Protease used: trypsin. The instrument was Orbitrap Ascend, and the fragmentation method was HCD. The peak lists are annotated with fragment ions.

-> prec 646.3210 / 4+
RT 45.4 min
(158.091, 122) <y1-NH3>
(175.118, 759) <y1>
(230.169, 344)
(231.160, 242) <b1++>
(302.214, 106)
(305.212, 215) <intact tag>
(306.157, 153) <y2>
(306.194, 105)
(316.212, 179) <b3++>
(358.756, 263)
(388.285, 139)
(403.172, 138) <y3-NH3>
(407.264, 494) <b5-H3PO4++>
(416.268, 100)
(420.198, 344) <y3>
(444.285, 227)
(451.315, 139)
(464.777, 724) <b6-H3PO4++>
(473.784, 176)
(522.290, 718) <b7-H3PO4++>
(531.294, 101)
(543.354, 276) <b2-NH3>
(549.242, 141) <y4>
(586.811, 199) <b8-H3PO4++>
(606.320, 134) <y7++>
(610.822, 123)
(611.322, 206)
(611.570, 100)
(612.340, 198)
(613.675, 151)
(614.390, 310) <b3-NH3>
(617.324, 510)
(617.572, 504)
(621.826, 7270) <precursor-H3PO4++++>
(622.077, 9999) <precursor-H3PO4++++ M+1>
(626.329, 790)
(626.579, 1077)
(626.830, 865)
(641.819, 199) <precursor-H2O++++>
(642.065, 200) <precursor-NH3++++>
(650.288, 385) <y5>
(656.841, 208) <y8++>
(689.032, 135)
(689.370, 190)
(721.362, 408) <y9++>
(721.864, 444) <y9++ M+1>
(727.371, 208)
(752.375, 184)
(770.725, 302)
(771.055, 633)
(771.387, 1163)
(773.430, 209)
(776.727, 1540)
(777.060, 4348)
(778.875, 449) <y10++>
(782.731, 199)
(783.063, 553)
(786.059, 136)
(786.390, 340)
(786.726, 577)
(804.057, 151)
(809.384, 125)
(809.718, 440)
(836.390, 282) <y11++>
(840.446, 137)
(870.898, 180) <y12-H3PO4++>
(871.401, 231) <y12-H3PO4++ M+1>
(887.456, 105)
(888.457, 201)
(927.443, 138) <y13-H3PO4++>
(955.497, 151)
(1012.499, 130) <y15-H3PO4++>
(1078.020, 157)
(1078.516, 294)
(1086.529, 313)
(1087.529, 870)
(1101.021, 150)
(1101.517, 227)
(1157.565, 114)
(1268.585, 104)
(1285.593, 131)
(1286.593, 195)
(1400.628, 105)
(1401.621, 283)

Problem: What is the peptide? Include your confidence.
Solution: [TMTpro]-RVALS[Phospho]DDETK[TMTpro]ETENMR
Confidence: 0.99

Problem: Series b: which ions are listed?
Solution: b1 and b3.

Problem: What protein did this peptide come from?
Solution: DNA polymerase delta subunit 3 (POLD3, Q15054, Homo sapiens), residues 303 to 318.

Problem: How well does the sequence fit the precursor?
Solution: The calculated m/z comes out at 646.3249, for an error of -6.0 ppm.